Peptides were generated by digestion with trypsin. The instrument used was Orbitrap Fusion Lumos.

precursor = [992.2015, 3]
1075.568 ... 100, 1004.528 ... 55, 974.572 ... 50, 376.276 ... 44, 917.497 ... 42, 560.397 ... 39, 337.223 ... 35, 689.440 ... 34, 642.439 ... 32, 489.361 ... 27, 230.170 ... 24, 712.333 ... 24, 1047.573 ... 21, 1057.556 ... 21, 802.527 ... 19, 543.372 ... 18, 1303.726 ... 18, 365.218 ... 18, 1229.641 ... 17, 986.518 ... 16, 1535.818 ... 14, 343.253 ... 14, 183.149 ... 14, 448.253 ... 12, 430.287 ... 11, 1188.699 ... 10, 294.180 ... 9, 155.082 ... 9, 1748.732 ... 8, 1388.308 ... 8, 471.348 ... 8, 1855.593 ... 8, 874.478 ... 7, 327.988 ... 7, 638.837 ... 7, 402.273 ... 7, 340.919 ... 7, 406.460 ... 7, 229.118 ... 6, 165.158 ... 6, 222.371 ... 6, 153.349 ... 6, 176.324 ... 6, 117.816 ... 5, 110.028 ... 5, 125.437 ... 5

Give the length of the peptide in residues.
The peptide has 24 residues.

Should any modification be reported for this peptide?
Modified: yes (a TMT 6/10/11-plex tag on the N-terminus, carbamidomethylation on C5 and a TMT 6/10/11-plex tag on K24).

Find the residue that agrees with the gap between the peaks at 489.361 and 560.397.
The spacing comes out at 71.036. That corresponds to alanine (A), residue mass 71.037.

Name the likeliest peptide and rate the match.
[TMT6plex]-LSLVC[Carbamidomethyl]DSAPGPITMDLTGDLEALK[TMT6plex] (0.99)

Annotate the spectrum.
1075.568 (b8) | 1004.528 (b7) | 974.572 (y7) | 376.276 (y1) | 917.497 (b6) | 560.397 (y3) | 689.440 (y4) | 642.439 (b4) | 489.361 (y2) | 230.170 (tag ion) | 1047.573 (a8) | 1057.556 (b8-H2O) | 802.527 (y5) | 543.372 (b3) | 1303.726 (y10) | 365.218 (internal PGPI) | 1229.641 (b10) | 986.518 (precursor-NH3^3) | 1535.818 (y12) | 343.253 (b1) | 430.287 (b2) | 1188.699 (y9) | 155.082 (internal PG) | 471.348 (y2-H2O) | 229.118 (internal DL)

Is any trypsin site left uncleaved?
Zero missed sites.

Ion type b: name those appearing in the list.
b1, b2, b3, b4, b6, b7, b8 and b10.

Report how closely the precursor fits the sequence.
Calculation gives m/z 992.2009, hence an error of +0.6 ppm.

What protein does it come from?
Rho GDP dissociation inhibitor beta (ARHGDIB, A0ABI7ZW65), residues 110 to 133.